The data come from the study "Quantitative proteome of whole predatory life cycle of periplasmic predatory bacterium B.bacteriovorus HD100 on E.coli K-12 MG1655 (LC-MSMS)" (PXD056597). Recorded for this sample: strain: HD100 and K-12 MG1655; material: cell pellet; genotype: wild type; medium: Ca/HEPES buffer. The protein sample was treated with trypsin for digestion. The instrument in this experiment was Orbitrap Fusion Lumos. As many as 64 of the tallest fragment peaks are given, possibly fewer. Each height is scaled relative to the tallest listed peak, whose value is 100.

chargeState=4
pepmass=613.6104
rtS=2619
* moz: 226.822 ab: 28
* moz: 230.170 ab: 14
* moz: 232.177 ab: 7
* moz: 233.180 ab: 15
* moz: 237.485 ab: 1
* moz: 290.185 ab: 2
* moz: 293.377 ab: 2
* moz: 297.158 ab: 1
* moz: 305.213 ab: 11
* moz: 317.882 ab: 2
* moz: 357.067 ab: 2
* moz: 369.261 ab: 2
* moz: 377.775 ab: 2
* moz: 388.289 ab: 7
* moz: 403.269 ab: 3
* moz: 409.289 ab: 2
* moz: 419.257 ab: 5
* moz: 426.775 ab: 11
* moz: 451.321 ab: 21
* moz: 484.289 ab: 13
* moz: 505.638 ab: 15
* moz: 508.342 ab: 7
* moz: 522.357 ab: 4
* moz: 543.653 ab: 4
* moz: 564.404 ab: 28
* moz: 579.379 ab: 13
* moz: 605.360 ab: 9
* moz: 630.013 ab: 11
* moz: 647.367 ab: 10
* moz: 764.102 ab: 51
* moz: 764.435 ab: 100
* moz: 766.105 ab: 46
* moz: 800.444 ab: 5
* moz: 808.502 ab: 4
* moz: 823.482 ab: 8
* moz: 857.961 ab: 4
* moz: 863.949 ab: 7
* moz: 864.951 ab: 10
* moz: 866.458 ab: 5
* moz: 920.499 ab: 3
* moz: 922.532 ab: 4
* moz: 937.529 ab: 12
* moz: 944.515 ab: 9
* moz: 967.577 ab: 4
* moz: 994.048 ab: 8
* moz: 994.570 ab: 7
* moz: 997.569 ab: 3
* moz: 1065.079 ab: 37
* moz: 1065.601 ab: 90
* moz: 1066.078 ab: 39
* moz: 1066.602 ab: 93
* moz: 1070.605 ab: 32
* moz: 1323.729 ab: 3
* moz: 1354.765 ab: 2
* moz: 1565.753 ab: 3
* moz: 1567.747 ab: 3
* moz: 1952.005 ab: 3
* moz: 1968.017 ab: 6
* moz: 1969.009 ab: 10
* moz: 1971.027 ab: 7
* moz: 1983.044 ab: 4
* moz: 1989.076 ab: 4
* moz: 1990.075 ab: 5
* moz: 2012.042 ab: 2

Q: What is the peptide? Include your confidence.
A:
1. [TMTpro]-K[TMTpro]DDK[TMTpro]DNSGDLK[TMTpro]	99%

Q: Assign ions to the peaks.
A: cleaved tag (305.213), b1++ (369.261), b2++ (426.775), y1 (451.321), b3++ (484.289), b5+++ (505.638), b6+++ (543.653), y2 (564.404), b9+++ (630.013), y9++ (800.444), y5 (823.482), y10++ (857.961), y6-NH3 (920.499), y6 (937.529), b9++ (944.515), b3 (967.577)